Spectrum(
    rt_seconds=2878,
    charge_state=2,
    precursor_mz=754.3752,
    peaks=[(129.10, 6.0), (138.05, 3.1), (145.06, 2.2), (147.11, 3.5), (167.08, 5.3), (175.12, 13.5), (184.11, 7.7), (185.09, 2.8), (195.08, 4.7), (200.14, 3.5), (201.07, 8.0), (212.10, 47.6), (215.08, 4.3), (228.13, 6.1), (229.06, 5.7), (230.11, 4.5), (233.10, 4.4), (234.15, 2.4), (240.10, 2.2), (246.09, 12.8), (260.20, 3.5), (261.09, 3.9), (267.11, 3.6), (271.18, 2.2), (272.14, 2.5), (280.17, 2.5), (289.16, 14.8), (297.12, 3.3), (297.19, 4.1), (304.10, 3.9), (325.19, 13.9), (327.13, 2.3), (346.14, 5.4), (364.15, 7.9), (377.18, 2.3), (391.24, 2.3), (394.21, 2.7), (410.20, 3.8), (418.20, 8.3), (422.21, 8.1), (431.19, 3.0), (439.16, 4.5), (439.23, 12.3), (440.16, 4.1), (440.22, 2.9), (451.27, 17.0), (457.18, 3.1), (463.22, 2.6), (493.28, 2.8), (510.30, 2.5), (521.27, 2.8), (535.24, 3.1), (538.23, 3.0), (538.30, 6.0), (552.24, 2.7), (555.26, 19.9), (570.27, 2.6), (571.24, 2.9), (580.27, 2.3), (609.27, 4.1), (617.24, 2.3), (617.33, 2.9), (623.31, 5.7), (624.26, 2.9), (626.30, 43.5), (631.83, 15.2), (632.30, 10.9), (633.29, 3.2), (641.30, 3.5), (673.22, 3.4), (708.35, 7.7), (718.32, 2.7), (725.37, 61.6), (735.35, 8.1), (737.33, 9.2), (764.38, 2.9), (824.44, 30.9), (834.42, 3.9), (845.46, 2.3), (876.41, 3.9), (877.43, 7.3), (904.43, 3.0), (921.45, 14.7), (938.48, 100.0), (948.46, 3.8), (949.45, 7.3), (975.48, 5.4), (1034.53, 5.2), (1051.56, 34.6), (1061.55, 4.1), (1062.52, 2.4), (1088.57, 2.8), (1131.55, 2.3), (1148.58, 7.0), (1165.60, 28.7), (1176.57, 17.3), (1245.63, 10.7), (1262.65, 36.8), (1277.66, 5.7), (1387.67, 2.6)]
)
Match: MNPNINVVAHENR
Confidence in the match: 99%
Theoretical neutral mass: 1506.7361 Da
Backbone bonds with an ion: 11 of 12
Source protein: E1 ubiquitin-activating enzyme (g.42566, A0A1B6EJ56)
Location: 533-545
Precursor neutral mass: 1506.736 Da
Residues the ladder does not order: M1-N2
Annotated peaks: {"y1": 175.12, "NP-CO internal": 184.11, "NI-CO internal": 200.14, "NP internal": 212.10, "NI internal": 228.13, "b2-NH3": 229.06, "b2": 246.09, "HE internal": 267.11, "y2-NH3": 272.14, "y2": 289.16, "PNI internal": 325.19, "y3": 418.20, "NPNI internal": 439.23, "b4-NH3": 440.16, "b4": 457.18, "y4-NH3": 538.23, "PNINV internal": 538.30, "y4": 555.26, "b5": 570.27, "y5-NH3": 609.27, "y11-NH3^2": 623.31, "y5": 626.30, "y11^2": 631.83, "y6-NH3": 708.35, "y6": 725.37, "y7": 824.44, "y8-NH3": 921.45, "y8": 938.48, "y9-NH3": 1034.53, "y9": 1051.56, "y10-NH3": 1148.58, "y10": 1165.60, "y11-NH3": 1245.63, "y11": 1262.65}
Another precursor seems to contribute: TQSTIVSGDNQLSR/2 at m/z 753.38, with b2 230.11, y5 617.33, y8 876.41, y9 975.48, y10 1088.57

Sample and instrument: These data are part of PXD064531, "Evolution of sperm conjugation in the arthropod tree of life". Sample details: organism: Cuerna striata; material: spermatostyles (pooled from several males); extract: SDS-PAGE gel slice, in-gel tryptic digest; fraction: gel slice 2. Proteins were cut into peptides with trypsin. The spectra were recorded on Orbitrap Fusion Lumos.